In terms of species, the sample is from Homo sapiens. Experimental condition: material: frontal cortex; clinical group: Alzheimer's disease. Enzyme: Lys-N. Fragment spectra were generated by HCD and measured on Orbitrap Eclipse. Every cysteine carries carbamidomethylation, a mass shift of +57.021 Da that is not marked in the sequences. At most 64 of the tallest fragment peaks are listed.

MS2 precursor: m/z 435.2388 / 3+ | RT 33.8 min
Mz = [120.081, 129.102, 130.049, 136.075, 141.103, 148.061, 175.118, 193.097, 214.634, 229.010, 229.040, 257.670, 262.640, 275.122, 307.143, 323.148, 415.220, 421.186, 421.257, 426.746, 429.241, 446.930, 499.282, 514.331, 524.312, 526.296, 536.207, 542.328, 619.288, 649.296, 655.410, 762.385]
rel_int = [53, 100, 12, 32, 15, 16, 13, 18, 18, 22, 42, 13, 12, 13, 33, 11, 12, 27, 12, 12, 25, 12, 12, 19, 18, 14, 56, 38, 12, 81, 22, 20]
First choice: KVNSIIIDNCK, probability 99%
Formula: C55H98N16O18S
Mass error: -1.5 ppm
Cleavages seen: 6 of 10
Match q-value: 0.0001
Protein match: Adenylyl cyclase-associated protein 2 (CAP2, P40123)
Location: 369-379
Species: Homo sapiens
Measured neutral mass: 1302.695 Da
Explained peaks: 129.102 = y1-H2O; 649.296 = y5; 536.207 = y4; 542.328 = b5; 307.143 = y2; 421.186 = y3; 429.241 = b4; 655.410 = b6; 762.385 = y6; 514.331 = a5; 524.312 = b5-H2O; 499.282 = b9^2